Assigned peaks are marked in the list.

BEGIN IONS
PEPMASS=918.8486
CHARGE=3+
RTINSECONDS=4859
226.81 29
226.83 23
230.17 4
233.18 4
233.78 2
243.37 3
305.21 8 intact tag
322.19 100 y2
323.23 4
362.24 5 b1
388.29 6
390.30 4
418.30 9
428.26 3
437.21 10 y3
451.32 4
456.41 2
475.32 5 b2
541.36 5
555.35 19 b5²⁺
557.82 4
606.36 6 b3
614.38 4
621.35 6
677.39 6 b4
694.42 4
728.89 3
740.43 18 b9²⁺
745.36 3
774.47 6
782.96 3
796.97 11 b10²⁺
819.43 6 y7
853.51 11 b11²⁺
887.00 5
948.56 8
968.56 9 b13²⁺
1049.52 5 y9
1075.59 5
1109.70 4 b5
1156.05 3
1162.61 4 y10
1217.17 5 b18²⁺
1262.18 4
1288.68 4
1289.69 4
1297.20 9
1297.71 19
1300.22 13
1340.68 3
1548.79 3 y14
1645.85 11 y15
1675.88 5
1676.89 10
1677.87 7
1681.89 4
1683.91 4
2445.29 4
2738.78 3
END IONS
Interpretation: (tmtpro)-GLMAK(tmtpro)PSGEIIETPITAN(deam)FR 99%
Elemental formula: C111[13C]14H206N26[15N]4O36S; Calculated monoisotopic mass: 2753.5283 Da; Matched intensity: 49%; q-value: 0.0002; Taxon: Bdellovibrio bacteriovorus; Measured neutral mass: 2753.524 Da

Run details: Digested with trypsin. Tandem mass spectra were obtained on Orbitrap Fusion Lumos.